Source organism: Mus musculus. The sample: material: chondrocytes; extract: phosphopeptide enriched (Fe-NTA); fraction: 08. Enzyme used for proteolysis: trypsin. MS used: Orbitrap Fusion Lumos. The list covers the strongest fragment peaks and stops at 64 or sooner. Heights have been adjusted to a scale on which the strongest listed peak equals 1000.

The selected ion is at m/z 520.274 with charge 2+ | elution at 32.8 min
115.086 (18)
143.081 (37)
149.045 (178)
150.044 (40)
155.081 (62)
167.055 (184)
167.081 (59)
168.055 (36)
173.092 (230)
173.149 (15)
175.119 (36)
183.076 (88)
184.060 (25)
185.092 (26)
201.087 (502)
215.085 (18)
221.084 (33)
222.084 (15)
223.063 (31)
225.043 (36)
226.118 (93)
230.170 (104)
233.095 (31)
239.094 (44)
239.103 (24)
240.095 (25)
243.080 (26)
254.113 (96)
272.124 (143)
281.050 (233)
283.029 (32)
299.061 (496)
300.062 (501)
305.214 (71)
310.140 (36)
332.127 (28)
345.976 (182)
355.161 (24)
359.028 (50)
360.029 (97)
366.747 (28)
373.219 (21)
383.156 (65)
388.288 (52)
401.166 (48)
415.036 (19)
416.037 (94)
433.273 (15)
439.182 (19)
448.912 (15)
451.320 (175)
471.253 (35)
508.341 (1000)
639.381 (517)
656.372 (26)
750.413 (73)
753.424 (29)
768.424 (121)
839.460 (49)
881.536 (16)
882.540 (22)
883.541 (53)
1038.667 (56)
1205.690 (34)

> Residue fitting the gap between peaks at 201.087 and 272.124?
Here the gap is 71.037, a match for alanine (A) with its residue mass of 71.037.

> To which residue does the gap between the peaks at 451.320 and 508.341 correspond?
The separation is 57.021, consistent with glycine (G) at residue mass 57.021.

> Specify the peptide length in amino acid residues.
Peptide length = 7 residues.

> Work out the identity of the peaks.
451.320 → y1 +K(+304.21)
508.341 → y2 +G
639.381 → y3 +M
768.424 → y4 +E
839.460 → y5 +A
201.087 → b2 +EA
272.124 → b3 +A
401.166 → b4 +E
750.413 → y4-H2O
183.076 → b2-H2O
254.113 → b3-H2O
383.156 → b4-H2O
173.092 → a2
115.086 → internal AA-CO
143.081 → internal AA
332.127 → internal AEM
305.214 → cleaved tag

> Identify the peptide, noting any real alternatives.
EAAEMGK(+304.21)
P(correct): 0.99
Lower-ranked matches: n/a

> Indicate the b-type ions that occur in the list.
b2, b3 and b4.

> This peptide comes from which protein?
Elongation factor 1-alpha 1 (Eef1a1, P10126), residues 45 to 51; the same sequence is also encoded elsewhere (other genes: 1).

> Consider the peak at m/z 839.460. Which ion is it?
You are looking at y5 at m/z 839.460, which corresponds to the last 5 residues (AEMGK), charge 1+.